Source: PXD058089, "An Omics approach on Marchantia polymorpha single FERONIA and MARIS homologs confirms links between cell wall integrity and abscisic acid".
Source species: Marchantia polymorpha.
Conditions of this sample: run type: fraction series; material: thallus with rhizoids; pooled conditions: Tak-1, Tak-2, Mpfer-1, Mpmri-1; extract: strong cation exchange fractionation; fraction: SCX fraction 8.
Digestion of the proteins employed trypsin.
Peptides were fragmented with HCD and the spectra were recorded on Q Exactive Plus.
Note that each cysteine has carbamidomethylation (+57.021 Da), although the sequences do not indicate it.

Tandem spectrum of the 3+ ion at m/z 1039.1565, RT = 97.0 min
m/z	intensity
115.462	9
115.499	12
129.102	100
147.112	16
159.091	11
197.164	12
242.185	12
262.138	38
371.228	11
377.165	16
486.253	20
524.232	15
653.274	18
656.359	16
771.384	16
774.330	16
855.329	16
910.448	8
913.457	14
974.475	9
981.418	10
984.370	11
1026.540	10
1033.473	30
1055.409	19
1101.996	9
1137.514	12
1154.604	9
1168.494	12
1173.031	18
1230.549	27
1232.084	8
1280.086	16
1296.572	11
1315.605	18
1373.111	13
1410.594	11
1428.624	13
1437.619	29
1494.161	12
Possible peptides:
#1 KIEDAVDAAIQWLDHNQLAESDEFDDK	99%
Modified residues: none
Formula: C135H203N35O50
Calculated mass: 3114.4418 Da
Matched intensity: 94%
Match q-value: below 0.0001
Protein match: Uncharacterized protein (AXG93_3506s1130, A0A176VKF2)
Residues: 575-601
Precursor neutral mass: 3114.448 Da
Residues the ladder does not order: W12-D14, S21-D22
Peak identities:
- 147.112: y1
- 262.138: y2
- 377.165: y3
- 524.232: y4
- 653.274: y5
- 855.329: y7
- 984.370: y8
- 1055.409: y9
- 1168.494: y10
- 1410.594: y12
- 774.330: y13^2+
- 981.418: y16^2+
- 1101.996: y18^2+
- 1137.514: y19^2+
- 1173.031: y20^2+
- 1230.549: y21^2+
- 1280.086: y22^2+
- 1315.605: y23^2+
- 1373.111: y24^2+
- 1437.619: y25^2+
- 1494.161: y26^2+
- 242.185: b2
- 371.228: b3
- 486.253: b4
- 656.359: b6
- 771.384: b7
- 913.457: b9
- 1026.540: b10
- 1154.604: b11
- 910.448: b16^2+
- 974.475: b17^2+
- 1232.084: b22^2+
- 129.102: y1-H2O
- 1428.624: y25-H2O^2+
- 1033.473: prec-NH3^3+
- 159.091: imm W